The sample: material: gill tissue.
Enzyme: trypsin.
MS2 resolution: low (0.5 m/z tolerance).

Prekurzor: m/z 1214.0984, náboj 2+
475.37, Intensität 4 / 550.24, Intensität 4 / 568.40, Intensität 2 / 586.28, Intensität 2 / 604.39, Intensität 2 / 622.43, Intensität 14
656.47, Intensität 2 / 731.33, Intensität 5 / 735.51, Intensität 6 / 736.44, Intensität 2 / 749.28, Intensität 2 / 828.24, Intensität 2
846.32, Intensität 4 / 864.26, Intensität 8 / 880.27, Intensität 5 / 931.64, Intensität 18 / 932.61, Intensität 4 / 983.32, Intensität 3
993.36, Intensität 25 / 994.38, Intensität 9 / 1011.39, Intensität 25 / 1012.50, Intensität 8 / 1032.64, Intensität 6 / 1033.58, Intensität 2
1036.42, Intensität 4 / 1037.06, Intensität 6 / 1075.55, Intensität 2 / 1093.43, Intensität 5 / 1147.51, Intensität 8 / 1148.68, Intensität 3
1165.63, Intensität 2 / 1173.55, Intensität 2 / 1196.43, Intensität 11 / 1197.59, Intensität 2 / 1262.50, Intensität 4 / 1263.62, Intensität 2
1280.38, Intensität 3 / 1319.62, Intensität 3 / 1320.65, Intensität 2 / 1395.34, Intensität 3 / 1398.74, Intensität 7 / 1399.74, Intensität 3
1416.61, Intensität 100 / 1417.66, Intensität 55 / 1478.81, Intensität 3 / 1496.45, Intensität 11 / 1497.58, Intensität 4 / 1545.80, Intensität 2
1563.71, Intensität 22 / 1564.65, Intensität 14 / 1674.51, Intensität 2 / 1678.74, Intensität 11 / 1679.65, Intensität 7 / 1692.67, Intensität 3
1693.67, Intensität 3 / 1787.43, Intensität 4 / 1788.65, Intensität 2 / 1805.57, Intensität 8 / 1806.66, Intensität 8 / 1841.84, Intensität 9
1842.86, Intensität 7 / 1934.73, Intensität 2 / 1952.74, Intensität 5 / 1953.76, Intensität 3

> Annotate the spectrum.
| m/z | ion |
|---|---|
| 475.37 | y5+ |
| 568.40 | b5-H2O+ |
| 586.28 | b5+ |
| 604.39 | y6-H2O+ |
| 622.43 | y6+ |
| 731.33 | b6-H2O+ |
| 735.51 | y7+ |
| 736.44 | y7+ isotope |
| 749.28 | b6+ |
| 846.32 | b7-H2O+ |
| 864.26 | b7+ |
| 931.64 | y9+ |
| 932.61 | y9+ isotope |
| 983.32 | a8+ |
| 993.36 | b8-H2O+ |
| 994.38 | b8-H2O+ isotope |
| 1011.39 | b8+ |
| 1012.50 | b8+ isotope |
| 1032.64 | y10+ |
| 1033.58 | y10+ isotope |
| 1036.42 | y19++ |
| 1147.51 | y11+ or b10-H2O+ |
| 1280.38 | b11+ |
| 1319.62 | y13+ |
| 1320.65 | y13+ isotope |
| 1395.34 | b12+ |
| 1398.74 | y14-H2O+ |
| 1416.61 | y14+ |
| 1417.66 | y14+ isotope |
| 1496.45 | b13+ |
| 1497.58 | b13+ isotope |
| 1545.80 | y15-H2O+ |
| 1563.71 | y15+ |
| 1564.65 | y15+ isotope |
| 1678.74 | y16+ |
| 1679.65 | y16+ isotope |
| 1692.67 | b15+ |
| 1693.67 | b15+ isotope |
| 1805.57 | b16+ |
| 1806.66 | b16+ isotope |
| 1841.84 | y17+ |
| 1842.86 | y17+ isotope |
| 1934.73 | b17-H2O+ |

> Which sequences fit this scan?
ELLTEYDFPGDDTPVIFGSALK (confidence 99%)